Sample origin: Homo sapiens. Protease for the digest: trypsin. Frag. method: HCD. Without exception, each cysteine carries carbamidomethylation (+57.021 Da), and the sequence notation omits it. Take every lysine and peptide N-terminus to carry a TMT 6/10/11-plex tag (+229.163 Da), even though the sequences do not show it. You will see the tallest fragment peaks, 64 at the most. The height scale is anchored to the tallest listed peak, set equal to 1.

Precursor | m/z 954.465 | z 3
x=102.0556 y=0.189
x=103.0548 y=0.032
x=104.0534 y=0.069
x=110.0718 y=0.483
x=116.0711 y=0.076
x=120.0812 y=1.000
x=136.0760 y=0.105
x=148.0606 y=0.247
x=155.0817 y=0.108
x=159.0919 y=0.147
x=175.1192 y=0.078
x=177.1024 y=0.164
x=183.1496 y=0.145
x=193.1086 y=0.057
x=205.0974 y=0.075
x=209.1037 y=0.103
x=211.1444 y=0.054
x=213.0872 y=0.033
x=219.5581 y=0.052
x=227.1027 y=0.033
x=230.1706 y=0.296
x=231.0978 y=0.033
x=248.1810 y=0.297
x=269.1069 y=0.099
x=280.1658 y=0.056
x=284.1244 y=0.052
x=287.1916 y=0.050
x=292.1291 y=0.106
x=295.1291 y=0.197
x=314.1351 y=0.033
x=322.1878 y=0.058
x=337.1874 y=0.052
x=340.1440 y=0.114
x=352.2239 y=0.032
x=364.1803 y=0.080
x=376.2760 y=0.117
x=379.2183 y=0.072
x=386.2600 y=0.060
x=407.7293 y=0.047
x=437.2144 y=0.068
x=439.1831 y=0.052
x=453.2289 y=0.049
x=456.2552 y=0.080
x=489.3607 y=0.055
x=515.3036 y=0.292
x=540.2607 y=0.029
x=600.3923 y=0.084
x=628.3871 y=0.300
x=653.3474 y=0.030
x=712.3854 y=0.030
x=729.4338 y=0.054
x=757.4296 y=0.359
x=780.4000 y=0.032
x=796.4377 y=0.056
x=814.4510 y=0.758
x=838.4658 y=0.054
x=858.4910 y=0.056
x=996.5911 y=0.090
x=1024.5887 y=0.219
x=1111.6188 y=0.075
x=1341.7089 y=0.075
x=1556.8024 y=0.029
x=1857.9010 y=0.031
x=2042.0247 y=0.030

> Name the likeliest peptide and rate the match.
1) GVEIEGPLSTETNWDIAHMISGFE [99%]

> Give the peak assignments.
m/z 120.08: Imm-F
m/z 814.45: b6
m/z 110.07: Imm-H
m/z 757.43: b5
m/z 628.39: b4
m/z 230.17: whole tag
m/z 515.30: b3
m/z 148.06: y1
m/z 1024.59: b8
m/z 295.13: y2
m/z 102.06: Imm-E
m/z 177.10: int GF-CO
m/z 159.09: Imm-W
m/z 183.15: int PL-CO
m/z 340.14: int AHM
m/z 155.08: int GP
m/z 292.13: int SGF
m/z 209.10: int AH
m/z 269.11: int HM
m/z 996.59: a8
m/z 600.39: a4
m/z 205.10: int GF
m/z 1341.71: b11
m/z 1111.62: b9
m/z 104.05: Imm-M
m/z 437.21: int DIAH
m/z 386.26: b2
m/z 322.19: int IAH
m/z 796.44: b6-H2O
m/z 211.14: int PL
m/z 729.43: a5
m/z 439.18: y4
m/z 284.12: int EGP
m/z 287.19: b1
m/z 453.23: int IAHM
m/z 213.09: int TE-H2O
m/z 231.10: int TE
m/z 1857.90: b15
m/z 2042.02: b17
m/z 1556.80: b13

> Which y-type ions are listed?
y1, y2 and y4.

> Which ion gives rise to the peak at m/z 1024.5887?
m/z 1024.5887 = b8; the first 8 residues (GVEIEGPL), charge 1+.